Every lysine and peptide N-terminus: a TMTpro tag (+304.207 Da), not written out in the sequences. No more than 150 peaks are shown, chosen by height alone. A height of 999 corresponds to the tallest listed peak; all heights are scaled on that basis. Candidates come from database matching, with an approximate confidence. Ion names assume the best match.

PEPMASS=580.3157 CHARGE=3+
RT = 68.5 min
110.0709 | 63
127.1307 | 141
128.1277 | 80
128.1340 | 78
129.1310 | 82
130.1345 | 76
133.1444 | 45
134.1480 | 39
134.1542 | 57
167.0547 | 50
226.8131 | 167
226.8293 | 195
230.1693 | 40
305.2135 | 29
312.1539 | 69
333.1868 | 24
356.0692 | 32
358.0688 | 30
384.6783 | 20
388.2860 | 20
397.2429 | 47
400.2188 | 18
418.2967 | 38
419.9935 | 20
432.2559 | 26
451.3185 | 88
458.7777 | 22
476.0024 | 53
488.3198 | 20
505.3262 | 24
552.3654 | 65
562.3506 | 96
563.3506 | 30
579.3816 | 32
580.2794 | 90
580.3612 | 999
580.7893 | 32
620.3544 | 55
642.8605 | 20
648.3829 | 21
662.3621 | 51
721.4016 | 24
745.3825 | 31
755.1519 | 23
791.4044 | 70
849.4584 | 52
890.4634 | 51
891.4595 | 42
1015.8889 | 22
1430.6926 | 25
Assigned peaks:
mz,ion
127.1307,reporter
128.1277,reporter
128.1340,reporter
129.1310,reporter
130.1345,reporter
133.1444,reporter
134.1480,reporter
134.1542,reporter
305.2135,tag ion
333.1868,y(3)
418.2967,b(1)
432.2559,y(4)
505.3262,b(2)
620.3544,b(3)
662.3621,y(6)
721.4016,b(4)
791.4044,y(7)
849.4584,b(5)
890.4634,y(8)
891.4595,y(8) M+1
Ranked matches:
1. LSDTQVEMVVSAR | 0.99
Formula: C67[13C]7H128N18[15N]2O25S
Mass error: -0.2 ppm
Matched intensity: 31%
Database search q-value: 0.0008
Neutral mass: 1737.925 Da
Stretches of unproven order: M8-V9, S11-R13

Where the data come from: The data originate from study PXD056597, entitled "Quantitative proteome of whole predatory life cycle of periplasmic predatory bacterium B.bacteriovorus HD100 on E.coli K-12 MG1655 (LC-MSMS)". The sample was obtained from Bdellovibrio bacteriovorus HD100. Sample details: strain: HD100 and K-12 MG1655; material: cell pellet; genotype: wild type; medium: Ca/HEPES buffer. The proteins underwent trypsin digestion. Data acquired on Orbitrap Fusion Lumos.